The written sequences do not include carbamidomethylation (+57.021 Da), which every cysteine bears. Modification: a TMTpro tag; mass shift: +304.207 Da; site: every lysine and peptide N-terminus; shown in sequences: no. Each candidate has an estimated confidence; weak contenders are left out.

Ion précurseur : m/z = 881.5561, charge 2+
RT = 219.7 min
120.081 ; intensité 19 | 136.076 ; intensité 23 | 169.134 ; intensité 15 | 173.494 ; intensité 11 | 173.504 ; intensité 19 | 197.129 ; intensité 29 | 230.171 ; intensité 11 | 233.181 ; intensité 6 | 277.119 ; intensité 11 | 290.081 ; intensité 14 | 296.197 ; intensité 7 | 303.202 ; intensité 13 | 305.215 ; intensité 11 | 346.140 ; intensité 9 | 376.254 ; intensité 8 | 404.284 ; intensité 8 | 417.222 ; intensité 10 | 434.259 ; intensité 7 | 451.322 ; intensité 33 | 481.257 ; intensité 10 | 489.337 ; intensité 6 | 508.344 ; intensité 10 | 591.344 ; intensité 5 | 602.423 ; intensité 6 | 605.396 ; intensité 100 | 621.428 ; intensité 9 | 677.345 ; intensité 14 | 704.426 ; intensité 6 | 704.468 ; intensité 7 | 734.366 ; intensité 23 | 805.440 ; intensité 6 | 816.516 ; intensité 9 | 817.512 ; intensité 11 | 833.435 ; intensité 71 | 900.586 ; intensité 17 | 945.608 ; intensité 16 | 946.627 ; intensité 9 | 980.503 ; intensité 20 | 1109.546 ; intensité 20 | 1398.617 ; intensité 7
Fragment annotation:
| m/z | ion |
|---|---|
| 451.32 | y1 |
| 945.61 | y6 |
| 305.22 | intact tag |
| 817.51 | b5 |
| 621.43 | y3 |
| 404.28 | b1 |
| 704.43 | b4 |
Putative peptide: VSVNLPNIGIK, 90%
Bonds covered: 5 of 10
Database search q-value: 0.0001
Protein match: Mevalonate kinase (Mvk, Q9R008)
Observed mass: 1761.098 Da
Order not shown by the fragments: S2-N4, P6-I8, G9-I10

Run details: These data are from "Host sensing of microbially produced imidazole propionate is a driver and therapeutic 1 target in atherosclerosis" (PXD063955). Source organism: Mus musculus. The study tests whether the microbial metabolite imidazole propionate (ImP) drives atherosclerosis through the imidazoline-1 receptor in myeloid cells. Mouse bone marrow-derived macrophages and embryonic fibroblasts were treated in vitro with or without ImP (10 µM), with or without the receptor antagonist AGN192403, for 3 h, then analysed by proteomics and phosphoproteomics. Digestion of the proteins employed trypsin. Measured on Orbitrap Fusion (HCD).